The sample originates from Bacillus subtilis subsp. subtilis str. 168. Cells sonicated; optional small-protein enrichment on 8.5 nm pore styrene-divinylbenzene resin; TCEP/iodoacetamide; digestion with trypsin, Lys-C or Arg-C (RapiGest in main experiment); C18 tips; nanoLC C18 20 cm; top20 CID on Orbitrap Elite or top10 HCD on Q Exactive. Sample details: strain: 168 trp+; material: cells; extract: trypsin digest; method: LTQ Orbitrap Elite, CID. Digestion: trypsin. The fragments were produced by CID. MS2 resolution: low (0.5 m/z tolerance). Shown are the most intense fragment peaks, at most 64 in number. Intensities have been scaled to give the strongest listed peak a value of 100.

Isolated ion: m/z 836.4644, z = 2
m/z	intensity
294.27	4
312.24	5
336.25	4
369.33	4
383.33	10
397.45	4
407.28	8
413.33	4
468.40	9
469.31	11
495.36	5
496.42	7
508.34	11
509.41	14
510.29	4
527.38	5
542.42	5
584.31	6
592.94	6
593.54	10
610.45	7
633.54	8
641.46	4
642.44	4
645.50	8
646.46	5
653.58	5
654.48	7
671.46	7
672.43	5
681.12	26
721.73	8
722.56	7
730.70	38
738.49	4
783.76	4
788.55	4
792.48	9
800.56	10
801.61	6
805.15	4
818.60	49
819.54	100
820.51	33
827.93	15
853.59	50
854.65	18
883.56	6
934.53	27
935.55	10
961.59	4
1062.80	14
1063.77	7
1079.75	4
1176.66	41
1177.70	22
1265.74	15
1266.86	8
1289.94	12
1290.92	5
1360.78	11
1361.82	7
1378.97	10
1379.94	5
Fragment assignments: y3+ +IFK = 407.28 | y7+ = 819.54 | y8+ +D = 934.53 | y10+ +NK = 1176.66 | y11+ +I = 1289.94 | y11++ = 645.50 | y12+ +A = 1360.78 | y13++ +V = 730.70 | b3+ +VIV = 312.24 | b4+ +A = 383.33 | b5+ +I = 496.42 | b6+ +N = 610.45 | b7+ +K = 738.49 | b8+ +D = 853.59 | b10+ +PE = 1079.75 | b12+ +AD = 1265.74 | b13+ +I = 1378.97 | a5+ = 468.40 | y5+ or b6-NH3+ = 593.54 | y12++ or b13-H2O++ = 681.12 | y9+ or b10-NH3+ = 1062.80 | y7+ 13C = 820.51 | b8+ 13C = 854.65 | y8+ 13C = 935.55 | y10+ 13C = 1177.70 | b12+ 13C = 1266.86 | y11+ 13C = 1290.92 | b13+ 13C = 1379.94
Rank 1: VIVAINKDPEADIFK
Posterior probability: 0.90
Other contenders: -
Modifications: none | Elemental formula: C77H126N18O23 | Matched intensity: 66% | Backbone bonds with an ion: 10 of 14 | Protein: Electron transfer flavoprotein subunit alpha (etfA, P94551) | Protein positions: 283-297 | Precursor neutral mass: 1670.914 Da